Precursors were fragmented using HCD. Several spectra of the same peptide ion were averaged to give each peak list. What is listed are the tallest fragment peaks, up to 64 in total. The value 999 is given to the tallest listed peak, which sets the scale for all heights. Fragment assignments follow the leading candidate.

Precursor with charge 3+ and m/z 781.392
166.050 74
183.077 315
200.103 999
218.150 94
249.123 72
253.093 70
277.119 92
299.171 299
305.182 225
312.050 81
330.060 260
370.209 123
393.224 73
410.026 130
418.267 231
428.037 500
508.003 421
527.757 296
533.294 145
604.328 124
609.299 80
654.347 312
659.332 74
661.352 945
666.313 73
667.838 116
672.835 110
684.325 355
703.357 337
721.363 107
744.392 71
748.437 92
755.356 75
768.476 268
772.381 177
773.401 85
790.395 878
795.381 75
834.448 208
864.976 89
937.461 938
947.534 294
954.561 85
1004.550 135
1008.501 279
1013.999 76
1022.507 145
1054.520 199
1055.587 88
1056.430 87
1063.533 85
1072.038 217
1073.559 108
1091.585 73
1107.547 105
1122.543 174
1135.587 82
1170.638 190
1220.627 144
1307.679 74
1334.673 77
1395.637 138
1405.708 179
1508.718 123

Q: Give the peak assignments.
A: [(200.103, "b2"), (661.352, "y7"), (937.461, "y9"), (790.395, "y8"), (703.357, "b14^2"), (183.077, "b2-NH3"), (299.171, "b3"), (947.534, "b9"), (1008.501, "y10"), (418.267, "y4"), (305.182, "y3"), (1072.038, "y21^2"), (834.448, "b8"), (1405.708, "b14"), (772.381, "y8-H2O"), (1122.543, "y11"), (1022.507, "y20^2"), (533.294, "y5"), (1220.627, "b12"), (1395.637, "y14"), (1004.550, "b10"), (604.328, "y6"), (370.209, "b4"), (1508.718, "y15"), (667.838, "b13^2"), (721.363, "b7"), (218.150, "y2"), (277.119, "internal FE"), (1063.533, "y21-NH3^2"), (1334.673, "b13"), (1013.999, "y20-NH3^2"), (659.332, "b13-NH3^2"), (1091.585, "b11"), (249.123, "internal FE-CO"), (253.093, "internal DH")]

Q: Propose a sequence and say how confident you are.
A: AQVAVDHILGSENAFEGADLSAK (prob. 99%)

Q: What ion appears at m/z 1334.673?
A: For m/z 1334.673, the assignment is b13: the first 13 residues (AQVAVDHILGSEN), charge 1+.